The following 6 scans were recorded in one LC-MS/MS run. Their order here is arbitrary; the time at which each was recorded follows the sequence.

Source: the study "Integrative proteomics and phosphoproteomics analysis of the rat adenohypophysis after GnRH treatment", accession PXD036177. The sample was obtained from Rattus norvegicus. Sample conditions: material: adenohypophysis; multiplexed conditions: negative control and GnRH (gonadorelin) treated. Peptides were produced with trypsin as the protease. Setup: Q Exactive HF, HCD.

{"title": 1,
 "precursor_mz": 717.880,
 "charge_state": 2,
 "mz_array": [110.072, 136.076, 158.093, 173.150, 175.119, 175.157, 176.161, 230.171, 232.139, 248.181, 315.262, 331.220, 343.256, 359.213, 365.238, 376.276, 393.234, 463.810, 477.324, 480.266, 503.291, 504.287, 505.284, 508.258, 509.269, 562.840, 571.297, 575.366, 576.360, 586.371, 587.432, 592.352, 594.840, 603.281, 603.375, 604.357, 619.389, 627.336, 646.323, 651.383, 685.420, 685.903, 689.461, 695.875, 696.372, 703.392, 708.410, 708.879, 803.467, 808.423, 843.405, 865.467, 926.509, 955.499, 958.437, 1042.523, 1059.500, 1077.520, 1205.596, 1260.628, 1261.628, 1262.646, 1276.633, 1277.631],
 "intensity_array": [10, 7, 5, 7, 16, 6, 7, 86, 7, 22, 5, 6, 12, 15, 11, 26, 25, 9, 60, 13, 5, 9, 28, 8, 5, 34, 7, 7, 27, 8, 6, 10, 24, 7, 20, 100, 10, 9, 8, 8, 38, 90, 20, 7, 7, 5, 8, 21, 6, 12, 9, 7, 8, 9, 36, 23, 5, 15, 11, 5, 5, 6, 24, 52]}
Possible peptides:
1) [+229.1629]-YSFSEDTK[+229.1629] (confidence 99%)
Assignments: 376.276: y1, 477.324: y2, 592.352: y3, 808.423: y5, 955.499: y6, 1042.523: y7, 393.234: b1, 480.266: b2, 627.336: b3, 843.405: b5, 958.437: b6, 365.238: a1, 708.879: prec-H2O++, 136.076: immonium Y, 230.171: whole tag
Elution time: 29.2 minutes

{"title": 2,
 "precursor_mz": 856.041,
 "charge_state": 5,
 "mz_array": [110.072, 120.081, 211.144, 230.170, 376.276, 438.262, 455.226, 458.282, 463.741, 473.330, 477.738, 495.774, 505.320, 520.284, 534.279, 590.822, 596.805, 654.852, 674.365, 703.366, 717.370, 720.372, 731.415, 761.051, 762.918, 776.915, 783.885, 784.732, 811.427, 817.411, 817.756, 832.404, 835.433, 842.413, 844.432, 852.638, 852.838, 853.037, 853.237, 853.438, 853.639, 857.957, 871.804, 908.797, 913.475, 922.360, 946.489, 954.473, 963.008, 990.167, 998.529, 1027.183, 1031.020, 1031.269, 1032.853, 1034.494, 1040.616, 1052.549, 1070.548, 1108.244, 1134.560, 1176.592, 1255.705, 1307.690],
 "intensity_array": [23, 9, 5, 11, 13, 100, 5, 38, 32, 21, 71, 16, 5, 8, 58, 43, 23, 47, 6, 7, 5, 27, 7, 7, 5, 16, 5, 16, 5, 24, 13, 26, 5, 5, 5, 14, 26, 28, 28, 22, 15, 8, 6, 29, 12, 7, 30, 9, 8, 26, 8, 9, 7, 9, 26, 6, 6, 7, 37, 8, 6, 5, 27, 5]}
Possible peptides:
1) [+229.1629]-DVMQNHLLQMLC[+57.0215]LVAMEK[+229.1629]PASTDSDDVRDEK[+229.1629] (confidence 99%)
Assignments: 376.276: y1, 505.320: y2, 438.262: y5++, 495.774: y6++, 596.805: y8++, 783.885: y12++, 832.404: y13++, 674.365: y14+++, 717.370: y15+++, 761.051: y16+++, 1176.592: y17++, 784.732: y17+++, 817.756: y18+++, 908.797: y20+++, 946.489: y21+++, 990.167: y22+++, 1032.853: y23+++, 1070.548: y24+++, 1108.244: y25+++, 703.366: b4, 817.411: b5, 954.473: b6, 477.738: b6++, 534.279: b7++, 590.822: b8++, 654.852: b9++, 720.372: b10++, 776.915: b11++, 913.475: b13++, 963.008: b14++, 998.529: b15++, 871.804: b18+++, 1134.560: b26+++, 852.638: prec-NH3^5, 110.072: immonium H, 230.170: whole tag, 852.838: prec-NH3^5 M+1, 853.037: prec-NH3^5 M+2, 853.237: prec-NH3^5 M+3
Elution time: 51.0 minutes

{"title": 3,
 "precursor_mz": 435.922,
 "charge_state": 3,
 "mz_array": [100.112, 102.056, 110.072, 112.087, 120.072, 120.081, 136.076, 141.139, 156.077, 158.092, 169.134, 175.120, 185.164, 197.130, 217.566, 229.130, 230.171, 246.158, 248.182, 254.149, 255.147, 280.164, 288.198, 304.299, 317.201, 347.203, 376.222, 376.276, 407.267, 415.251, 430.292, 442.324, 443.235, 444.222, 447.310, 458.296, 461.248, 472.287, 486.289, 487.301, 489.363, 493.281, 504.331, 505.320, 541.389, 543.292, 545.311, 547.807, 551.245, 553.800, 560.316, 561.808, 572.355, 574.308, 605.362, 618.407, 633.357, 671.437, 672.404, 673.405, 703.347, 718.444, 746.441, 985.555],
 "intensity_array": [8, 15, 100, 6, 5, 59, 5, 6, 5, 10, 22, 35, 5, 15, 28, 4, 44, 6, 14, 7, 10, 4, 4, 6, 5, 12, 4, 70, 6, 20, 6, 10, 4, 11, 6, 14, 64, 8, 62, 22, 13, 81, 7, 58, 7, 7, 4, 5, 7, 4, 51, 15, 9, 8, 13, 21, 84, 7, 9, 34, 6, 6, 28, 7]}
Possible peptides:
1) [+229.1629]-QGAFLVNTAR (confidence 99%)
Assignments: 175.120: y1, 246.158: y2, 347.203: y3, 461.248: y4, 560.316: y5, 673.405: y6, 415.251: b2, 486.289: b3, 633.357: b4, 746.441: b5, 158.092: y1-NH3, 229.130: y2-NH3, 443.235: y4-H2O, 444.222: y4-NH3, 543.292: y5-NH3, 458.296: a3, 605.362: a4, 718.444: a5, 112.087: immonium R-NH3, 120.081: immonium F, 230.171: whole tag
Elution time: 30.4 minutes

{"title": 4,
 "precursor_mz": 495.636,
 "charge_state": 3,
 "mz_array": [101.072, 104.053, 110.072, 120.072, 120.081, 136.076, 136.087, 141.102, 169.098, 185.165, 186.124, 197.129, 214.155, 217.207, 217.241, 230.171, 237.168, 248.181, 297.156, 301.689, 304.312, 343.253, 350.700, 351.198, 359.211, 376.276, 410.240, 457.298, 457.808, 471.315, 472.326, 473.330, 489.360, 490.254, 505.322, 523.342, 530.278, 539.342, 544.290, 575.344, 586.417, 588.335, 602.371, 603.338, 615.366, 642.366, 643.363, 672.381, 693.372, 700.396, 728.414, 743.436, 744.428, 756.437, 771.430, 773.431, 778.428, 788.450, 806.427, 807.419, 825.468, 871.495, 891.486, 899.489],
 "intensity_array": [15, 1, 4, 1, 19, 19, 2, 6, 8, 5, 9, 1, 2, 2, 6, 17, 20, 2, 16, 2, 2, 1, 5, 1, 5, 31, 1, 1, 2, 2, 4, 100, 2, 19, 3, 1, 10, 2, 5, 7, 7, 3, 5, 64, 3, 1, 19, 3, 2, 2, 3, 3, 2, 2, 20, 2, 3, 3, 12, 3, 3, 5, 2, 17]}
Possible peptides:
1) [+229.1629]-EMIPAQLPK[+229.1629] (confidence 99%)
Assignments: 376.276: y1, 473.330: y2, 237.168: y2++, 586.417: y3, 359.211: b1, 490.254: b2, 603.338: b3, 700.396: b4, 771.430: b5, 899.489: b6, 575.344: a3, 743.436: a5, 871.495: a6, 141.102: int(PA-CO), 169.098: int(PA), 297.156: int(PAQ), 410.240: int(IPAQ), 101.072: immonium Q, 104.053: immonium M, 230.171: whole tag
Elution time: 42.0 minutes

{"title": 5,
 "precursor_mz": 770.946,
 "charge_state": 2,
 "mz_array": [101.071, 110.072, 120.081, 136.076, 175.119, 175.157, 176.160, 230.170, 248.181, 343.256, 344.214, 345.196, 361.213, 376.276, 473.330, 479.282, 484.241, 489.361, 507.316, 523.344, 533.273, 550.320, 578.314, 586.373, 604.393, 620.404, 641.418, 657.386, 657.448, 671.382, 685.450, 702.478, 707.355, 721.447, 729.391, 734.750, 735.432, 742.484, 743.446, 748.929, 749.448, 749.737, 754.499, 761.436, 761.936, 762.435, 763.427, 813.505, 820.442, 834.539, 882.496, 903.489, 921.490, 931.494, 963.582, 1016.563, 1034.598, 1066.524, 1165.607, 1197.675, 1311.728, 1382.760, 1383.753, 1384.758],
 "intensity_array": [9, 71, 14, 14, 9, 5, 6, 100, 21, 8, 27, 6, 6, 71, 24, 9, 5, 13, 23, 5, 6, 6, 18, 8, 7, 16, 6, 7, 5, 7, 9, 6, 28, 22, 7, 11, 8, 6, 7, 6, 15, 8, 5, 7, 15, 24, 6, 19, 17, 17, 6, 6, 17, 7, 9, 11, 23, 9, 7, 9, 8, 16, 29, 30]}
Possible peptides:
1) [+229.1629]-NYAELTIMK[+229.1629] (confidence 99%)
Assignments: 376.276: y1, 507.316: y2, 620.404: y3, 721.447: y4, 834.539: y5, 963.582: y6, 1197.675: y8, 344.214: b1, 578.314: b3, 707.355: b4, 820.442: b5, 921.490: b6, 1165.607: b8, 1016.563: b7-H2O, 479.282: a2, 550.320: a3, 761.936: prec-H2O++, 762.435: prec-NH3++, 136.076: immonium Y, 230.170: whole tag
Elution time: 44.3 minutes

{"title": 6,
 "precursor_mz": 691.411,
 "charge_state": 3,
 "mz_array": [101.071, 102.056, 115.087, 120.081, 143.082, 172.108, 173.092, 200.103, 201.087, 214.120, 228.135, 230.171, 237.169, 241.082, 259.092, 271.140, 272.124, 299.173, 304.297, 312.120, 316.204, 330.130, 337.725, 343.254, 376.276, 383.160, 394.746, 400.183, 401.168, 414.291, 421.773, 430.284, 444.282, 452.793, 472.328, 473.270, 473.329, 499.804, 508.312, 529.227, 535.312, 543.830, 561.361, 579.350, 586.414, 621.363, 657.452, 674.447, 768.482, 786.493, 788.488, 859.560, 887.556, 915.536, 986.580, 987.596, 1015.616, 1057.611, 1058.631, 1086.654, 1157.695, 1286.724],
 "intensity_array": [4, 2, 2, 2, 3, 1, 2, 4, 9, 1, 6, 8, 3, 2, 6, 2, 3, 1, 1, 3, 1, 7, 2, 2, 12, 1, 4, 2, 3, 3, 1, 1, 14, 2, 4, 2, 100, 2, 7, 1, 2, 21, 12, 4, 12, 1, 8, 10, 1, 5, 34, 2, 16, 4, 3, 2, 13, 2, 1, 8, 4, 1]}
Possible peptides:
1) [+229.1629]-LAFLNVQAAEEALPK[+229.1629] (confidence 99%)
Assignments: 376.276: y1, 473.329: y2, 237.169: y2++, 586.414: y3, 657.452: y4, 786.493: y5, 915.536: y6, 986.580: y7, 1057.611: y8, 343.254: b1, 414.291: b2, 561.361: b3, 674.447: b4, 788.488: b5, 887.556: b6, 1015.616: b7, 1086.654: b8, 1157.695: b9, 1286.724: b10, 768.482: y5-H2O, 859.560: a6, 115.087: int(AA-CO), 143.082: int(AA), 172.108: int(QA-CO), 173.092: int(AE-CO), 200.103: int(QA), 201.087: int(AE), 214.120: int(NV), 228.135: int(LN), 241.082: int(EE-H2O), 259.092: int(EE), 271.140: int(QAA), 272.124: int(AAE), 299.173: int(VQA), 312.120: int(AEE-H2O), 330.130: int(AEE), 400.183: int(QAAE), 401.168: int(AAEE), 101.071: immonium Q, 102.056: immonium E, 120.081: immonium F, 230.171: whole tag
Elution time: 51.1 minutes